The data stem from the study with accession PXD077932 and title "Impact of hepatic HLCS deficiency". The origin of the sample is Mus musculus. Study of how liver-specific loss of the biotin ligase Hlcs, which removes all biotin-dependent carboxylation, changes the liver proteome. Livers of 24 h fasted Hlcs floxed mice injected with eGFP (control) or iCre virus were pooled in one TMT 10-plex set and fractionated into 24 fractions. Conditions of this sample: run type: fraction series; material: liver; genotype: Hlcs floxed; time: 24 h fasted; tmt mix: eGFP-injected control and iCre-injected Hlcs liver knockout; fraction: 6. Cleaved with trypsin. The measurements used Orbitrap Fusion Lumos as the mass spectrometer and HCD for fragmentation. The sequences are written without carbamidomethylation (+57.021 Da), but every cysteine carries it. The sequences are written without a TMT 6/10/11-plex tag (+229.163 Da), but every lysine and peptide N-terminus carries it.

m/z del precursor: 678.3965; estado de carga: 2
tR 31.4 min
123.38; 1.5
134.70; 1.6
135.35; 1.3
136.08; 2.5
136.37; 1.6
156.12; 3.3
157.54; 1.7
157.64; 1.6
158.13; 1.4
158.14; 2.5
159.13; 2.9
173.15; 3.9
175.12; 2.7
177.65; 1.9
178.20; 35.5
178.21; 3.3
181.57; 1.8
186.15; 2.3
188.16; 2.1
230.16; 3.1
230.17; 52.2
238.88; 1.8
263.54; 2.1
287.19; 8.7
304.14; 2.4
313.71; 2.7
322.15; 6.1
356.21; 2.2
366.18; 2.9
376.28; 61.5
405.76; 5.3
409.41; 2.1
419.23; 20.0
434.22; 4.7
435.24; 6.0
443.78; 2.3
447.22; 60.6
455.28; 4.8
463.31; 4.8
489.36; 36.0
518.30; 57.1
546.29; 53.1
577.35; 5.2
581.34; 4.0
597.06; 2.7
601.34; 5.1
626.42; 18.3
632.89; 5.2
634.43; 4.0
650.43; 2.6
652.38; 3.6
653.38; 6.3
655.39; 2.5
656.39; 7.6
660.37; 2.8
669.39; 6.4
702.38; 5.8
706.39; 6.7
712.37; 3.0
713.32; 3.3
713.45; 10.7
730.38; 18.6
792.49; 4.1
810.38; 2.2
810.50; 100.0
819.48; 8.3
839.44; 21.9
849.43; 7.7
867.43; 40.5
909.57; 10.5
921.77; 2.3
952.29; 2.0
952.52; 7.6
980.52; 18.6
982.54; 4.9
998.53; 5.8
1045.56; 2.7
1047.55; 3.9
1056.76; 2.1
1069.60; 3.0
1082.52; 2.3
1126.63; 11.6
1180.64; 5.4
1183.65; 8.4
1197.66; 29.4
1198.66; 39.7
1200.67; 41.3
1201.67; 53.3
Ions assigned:
y1 +K 376.28
y2 +I 489.36
y3 +H 626.42
y4 +S 713.45
y5 +P 810.50
y5²⁺ 405.76
y6 +V 909.57
y7 +C 1069.60
b1 +G 287.19
b2 +C 447.22
b3 +V 546.29
b5 +PS 730.38
b6 +H 867.43
b6²⁺ 434.22
b7 +I 980.52
y5-H2O 792.49
b5-H2O 712.37
b6-H2O 849.43
a2 419.23
a3 518.30
a5 702.38
a6 839.44
a7 952.52
p-H2O²⁺ 669.39
int PSH-H2O 304.14
int PSH 322.15
int PSHI 435.24
intact tag 230.17
Assignment: GCVPSHIK
Reliability: almost certain, 99%
Theoretical neutral mass: 1354.7797 Da; Share of listed intensity explained: 62%; Backbone bonds with an ion: 7 of 7; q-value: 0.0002; From protein: Thioredoxin reductase 2, mitochondrial (Txnrd2, Q9JLT4); Residues: 278-285